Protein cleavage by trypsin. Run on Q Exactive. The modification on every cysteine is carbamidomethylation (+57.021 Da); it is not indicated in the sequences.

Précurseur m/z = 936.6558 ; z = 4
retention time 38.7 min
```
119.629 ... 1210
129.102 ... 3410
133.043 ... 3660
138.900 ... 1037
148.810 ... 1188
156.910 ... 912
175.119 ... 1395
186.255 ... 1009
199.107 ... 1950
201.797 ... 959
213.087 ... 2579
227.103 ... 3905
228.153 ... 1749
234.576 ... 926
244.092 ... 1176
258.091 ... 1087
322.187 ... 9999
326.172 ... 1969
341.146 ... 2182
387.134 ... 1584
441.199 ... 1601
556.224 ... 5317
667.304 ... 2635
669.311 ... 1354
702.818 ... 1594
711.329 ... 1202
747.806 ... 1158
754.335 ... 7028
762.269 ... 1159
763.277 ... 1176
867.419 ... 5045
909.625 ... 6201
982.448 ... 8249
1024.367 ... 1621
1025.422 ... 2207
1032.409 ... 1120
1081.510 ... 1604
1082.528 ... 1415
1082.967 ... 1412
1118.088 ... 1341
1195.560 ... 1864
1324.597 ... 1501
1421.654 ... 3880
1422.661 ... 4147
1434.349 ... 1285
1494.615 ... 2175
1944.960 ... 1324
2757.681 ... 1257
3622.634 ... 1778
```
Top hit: GDACKDDFDQDKVPDIDDICPENVDISETDFR [probable]
Theoretical neutral mass: 3742.5887 Da; Share of listed intensity explained: 74%; Bonds covered: 15 of 31; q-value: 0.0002; Precursor neutral mass: 3742.594 Da; Order not shown by the fragments: G1-A3, C4-D7, F8-D9, Q10-V13, P14-D18, I19-C20, E28-D30
Peak identities:
```
119.629 ... 1210 unknown
129.102 ... 3410 unknown
133.043 ... 3660 Imm-C(cam)
138.900 ... 1037 unknown
148.810 ... 1188 unknown
156.910 ... 912 unknown
175.119 ... 1395 y1
186.255 ... 1009 unknown
199.107 ... 1950 internal-PE-28
201.797 ... 959 unknown
213.087 ... 2579 internal-PD
227.103 ... 3905 internal-PE
228.153 ... 1749 unknown
234.576 ... 926 unknown
244.092 ... 1176 b3
258.091 ... 1087 internal-CP
322.187 ... 9999 y2
326.172 ... 1969 internal-PDI
341.146 ... 2182 internal-PEN
387.134 ... 1584 internal-CPE
441.199 ... 1601 internal-PDID
556.224 ... 5317 internal-PDIDD
667.304 ... 2635 y5
669.311 ... 1354 internal-PDIDDI
702.818 ... 1594 y12-17^2
711.329 ... 1202 y12^2
747.806 ... 1158 b13^2
754.335 ... 7028 y6
762.269 ... 1159 b7
763.277 ... 1176 unknown
867.419 ... 5045 y7
909.625 ... 6201 unknown
982.448 ... 8249 y8
1024.367 ... 1621 b9
1025.422 ... 2207 b18^2
1032.409 ... 1120 unknown
1081.510 ... 1604 y9
1082.528 ... 1415 unknown
1082.967 ... 1412 unknown
1118.088 ... 1341 unknown
1195.560 ... 1864 y10
1324.597 ... 1501 y11
1421.654 ... 3880 y12
1422.661 ... 4147 y12 13C
1434.349 ... 1285 unknown
1494.615 ... 2175 b13
1944.960 ... 1324 unknown
2757.681 ... 1257 unknown
3622.634 ... 1778 unknown
```